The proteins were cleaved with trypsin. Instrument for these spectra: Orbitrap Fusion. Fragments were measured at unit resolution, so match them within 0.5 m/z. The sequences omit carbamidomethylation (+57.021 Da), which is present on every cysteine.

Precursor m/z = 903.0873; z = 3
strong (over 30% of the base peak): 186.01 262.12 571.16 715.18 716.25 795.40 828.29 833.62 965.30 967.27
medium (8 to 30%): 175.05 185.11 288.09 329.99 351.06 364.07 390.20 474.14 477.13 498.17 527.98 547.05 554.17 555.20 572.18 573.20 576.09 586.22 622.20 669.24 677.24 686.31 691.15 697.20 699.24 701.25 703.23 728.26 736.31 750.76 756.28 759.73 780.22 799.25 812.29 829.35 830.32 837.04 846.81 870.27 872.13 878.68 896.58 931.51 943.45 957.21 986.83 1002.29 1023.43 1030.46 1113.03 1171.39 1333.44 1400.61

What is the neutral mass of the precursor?
2706.240 Da, where the mass equals 3 times (m/z − 1.00728).

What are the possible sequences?
ANLSEFIVCDSAGTGGYHIGSPPDSR
Estimated probability: 99%
Alternative assignments: nothing close

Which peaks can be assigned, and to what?
y5 at 571.16 | y7 at 715.18 | y2 at 262.12 | y19^2 at 967.27 | y9 at 965.30 | b2 at 186.01 | y8 at 828.29 | y7+i at 716.25 | y14 at 1400.61 | y14^2 at 701.25 | y4 at 474.14 | y1 at 175.05 | y20^2 at 1023.43 | b18-H2O^2 at 931.51 | y5-NH3 at 554.17 | b5-NH3 at 498.17 | y16^2 at 780.22 | y8+i at 829.35 | y7-H2O at 697.20 | y15^2 at 736.31 | y5+i at 572.18 | b17^2 at 872.13